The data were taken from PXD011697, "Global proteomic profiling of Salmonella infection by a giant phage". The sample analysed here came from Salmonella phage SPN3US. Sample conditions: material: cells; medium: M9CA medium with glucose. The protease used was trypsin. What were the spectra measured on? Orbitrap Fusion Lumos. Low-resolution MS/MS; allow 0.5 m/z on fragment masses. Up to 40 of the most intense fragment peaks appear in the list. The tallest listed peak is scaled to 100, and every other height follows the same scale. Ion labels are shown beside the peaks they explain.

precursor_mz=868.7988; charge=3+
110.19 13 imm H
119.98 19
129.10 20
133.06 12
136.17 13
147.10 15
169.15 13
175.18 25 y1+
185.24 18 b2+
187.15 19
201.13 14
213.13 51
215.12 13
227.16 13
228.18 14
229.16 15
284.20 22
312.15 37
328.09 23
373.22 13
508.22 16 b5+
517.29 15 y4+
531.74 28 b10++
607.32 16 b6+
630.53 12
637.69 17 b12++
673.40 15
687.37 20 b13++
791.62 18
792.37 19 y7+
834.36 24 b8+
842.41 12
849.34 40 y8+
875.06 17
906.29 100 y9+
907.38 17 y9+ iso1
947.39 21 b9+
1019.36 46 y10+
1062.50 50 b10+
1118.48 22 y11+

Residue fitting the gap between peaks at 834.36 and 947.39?
Difference 113.03, in line with leucine or isoleucine (L/I) (residue mass 113.08).

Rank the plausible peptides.
ALSHVVNILDPDVIVLGGGMSNVER
Match probability: 0.99
Could also be: none